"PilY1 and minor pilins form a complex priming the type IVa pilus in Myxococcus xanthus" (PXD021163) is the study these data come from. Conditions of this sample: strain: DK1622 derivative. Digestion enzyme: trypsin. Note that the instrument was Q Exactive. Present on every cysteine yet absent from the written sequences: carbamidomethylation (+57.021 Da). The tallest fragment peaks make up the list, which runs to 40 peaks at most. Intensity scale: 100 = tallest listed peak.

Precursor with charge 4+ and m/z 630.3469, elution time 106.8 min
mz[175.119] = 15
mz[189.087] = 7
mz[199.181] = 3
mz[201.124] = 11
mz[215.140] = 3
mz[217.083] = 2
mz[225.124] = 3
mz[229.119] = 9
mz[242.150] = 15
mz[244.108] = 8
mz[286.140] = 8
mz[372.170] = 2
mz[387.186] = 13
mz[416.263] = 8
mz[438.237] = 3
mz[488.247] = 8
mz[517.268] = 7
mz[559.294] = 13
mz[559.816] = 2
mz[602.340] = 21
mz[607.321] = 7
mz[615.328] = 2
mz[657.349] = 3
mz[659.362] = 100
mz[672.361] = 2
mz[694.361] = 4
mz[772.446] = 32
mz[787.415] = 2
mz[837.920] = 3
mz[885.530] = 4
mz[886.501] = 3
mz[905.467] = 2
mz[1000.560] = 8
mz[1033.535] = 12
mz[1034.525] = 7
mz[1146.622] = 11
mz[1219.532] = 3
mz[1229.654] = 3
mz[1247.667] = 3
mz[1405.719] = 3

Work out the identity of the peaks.
ion	m/z
y1+ +R	175.119
y3+ +QL	416.263
y4+ +W	602.340
y5+ +G	659.362
y6+ +I	772.446
y7+ +L	885.530
y8+ +D	1000.560
b2+ +LQ	242.150
b5+ +VEH	607.321
b9+	1033.535
b9++	517.268
b10+ +L	1146.622
b11+ +T	1247.667
b13+ +TG	1405.719
b2-NH3+	225.124
b11-H2O+	1229.654
b11-H2O++	615.328
b13-H2O++	694.361
int(VT)	201.124
int(LT)	215.140
int(VE)	229.119
int(GW)	244.108
int(GLD)	286.140
int(GWQ)	372.170
int(TGLD)	387.186

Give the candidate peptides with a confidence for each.
LQVEHPVTELTTGLDLIGWQLR - firm

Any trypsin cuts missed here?
No, none.

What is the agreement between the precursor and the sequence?
m/z (calc) = 630.3471; error = -0.2 ppm.